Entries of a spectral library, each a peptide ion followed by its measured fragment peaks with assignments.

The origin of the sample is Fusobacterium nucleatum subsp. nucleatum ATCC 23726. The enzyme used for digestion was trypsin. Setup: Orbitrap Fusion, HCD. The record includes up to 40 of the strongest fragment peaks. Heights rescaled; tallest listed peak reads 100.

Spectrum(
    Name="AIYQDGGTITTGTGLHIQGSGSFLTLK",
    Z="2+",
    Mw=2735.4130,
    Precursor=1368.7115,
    x=[157.13, 173.45, 173.46, 175.12, 181.10, 185.13, 187.14, 215.14, 244.09, 249.16, 260.20, 292.13, 331.12, 348.19, 361.25, 405.21, 407.16, 424.15, 426.20, 474.33, 591.28, 765.45, 788.36, 909.50, 950.49, 1020.54, 1037.56, 1047.57, 1113.55, 1142.57, 1150.65, 1287.71, 1429.73, 1445.83, 1457.80, 1609.80, 1615.89, 1716.93, 1817.97, 1820.00],
    I=[26, 17, 100, 19, 32, 35, 17, 19, 24, 14, 24, 64, 15, 19, 49, 23, 58, 21, 16, 23, 15, 19, 28, 52, 26, 36, 25, 14, 20, 24, 31, 29, 23, 32, 16, 16, 16, 16, 18, 15],
    annotation=["a2", "", "", "", "", "b2", "internal TI-CO", "internal TI", "internal QD", "", "y2", "internal YQ", "internal DGGT", "b3", "y3", "internal IYQ", "internal YQD", "", "", "y4", "b5", "y7", "b8-H2O", "y9", "", "y10-NH3", "y10", "", "", "", "y11", "y12", "", "", "", "", "y16", "y17", "y18", ""]
)
Confidence in the match: 99%

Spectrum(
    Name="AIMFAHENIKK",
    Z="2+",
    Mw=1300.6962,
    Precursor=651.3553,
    x=[120.08, 129.10, 130.09, 147.11, 157.13, 159.08, 175.12, 177.10, 185.13, 187.07, 200.14, 205.10, 242.19, 244.09, 255.13, 260.20, 289.12, 304.16, 310.18, 312.16, 318.18, 342.20, 345.16, 346.14, 357.18, 363.17, 391.16, 407.27, 431.23, 458.24, 459.23, 464.29, 476.25, 486.24, 504.25, 615.32, 768.44, 839.48, 967.47, 986.54],
    I=[35, 52, 17, 53, 24, 8, 9, 16, 15, 31, 20, 13, 15, 65, 8, 87, 10, 10, 10, 8, 9, 8, 15, 9, 8, 100, 47, 15, 11, 14, 12, 48, 44, 10, 12, 9, 8, 9, 8, 9],
    annotation=["immonium F", "y1-H2O", "y1-NH3", "y1", "a2", "", "", "", "b2", "", "", "", "", "", "", "", "", "", "", "", "", "", "", "", "", "", "", "", "", "", "", "", "", "", "", "", "y6", "y7", "", "y8"]
)
Confidence in the match: 98%